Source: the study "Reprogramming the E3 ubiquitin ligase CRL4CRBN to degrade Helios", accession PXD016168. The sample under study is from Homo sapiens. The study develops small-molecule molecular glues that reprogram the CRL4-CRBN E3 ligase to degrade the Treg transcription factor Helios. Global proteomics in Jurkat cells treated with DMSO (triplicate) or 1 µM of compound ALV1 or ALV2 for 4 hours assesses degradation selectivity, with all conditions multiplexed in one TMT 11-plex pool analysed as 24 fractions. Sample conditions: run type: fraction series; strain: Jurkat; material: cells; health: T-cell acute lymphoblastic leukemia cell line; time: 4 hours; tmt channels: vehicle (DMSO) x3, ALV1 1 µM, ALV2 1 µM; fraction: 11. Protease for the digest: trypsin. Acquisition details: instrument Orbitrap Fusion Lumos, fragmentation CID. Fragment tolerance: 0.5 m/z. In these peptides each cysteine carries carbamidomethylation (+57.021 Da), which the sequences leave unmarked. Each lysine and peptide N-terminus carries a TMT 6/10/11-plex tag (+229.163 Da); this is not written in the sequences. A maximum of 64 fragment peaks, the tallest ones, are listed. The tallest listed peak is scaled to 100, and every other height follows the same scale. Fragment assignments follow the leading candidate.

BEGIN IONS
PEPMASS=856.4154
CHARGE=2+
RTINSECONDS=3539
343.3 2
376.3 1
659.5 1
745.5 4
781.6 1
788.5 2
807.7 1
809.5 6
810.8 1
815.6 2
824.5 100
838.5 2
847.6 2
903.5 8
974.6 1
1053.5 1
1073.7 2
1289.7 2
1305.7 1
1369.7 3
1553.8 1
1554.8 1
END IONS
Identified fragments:
343.3: b1
659.5: b4
788.5: b5
809.5: y7
847.6: parent-H2O^2+
903.5: b6
974.6: b7
1073.7: b8
1289.7: b10
1369.7: y12
Top candidate: ICGVEDAVSEM[+15.9949]TR
Estimated confidence: high, 99%
Other contenders: nothing close
Formula: C66[13C]4H119N18[15N]O26S2; Calculated mass: 1710.8120 Da; Explained intensity: 20%; Bonds covered: 7 of 12; Protein match: Phosphoserine phosphatase (PSPH, P78330); Location: 37-49; Organism: Homo sapiens; Order not shown by the fragments: C2-V4, S9-E10, M11-R13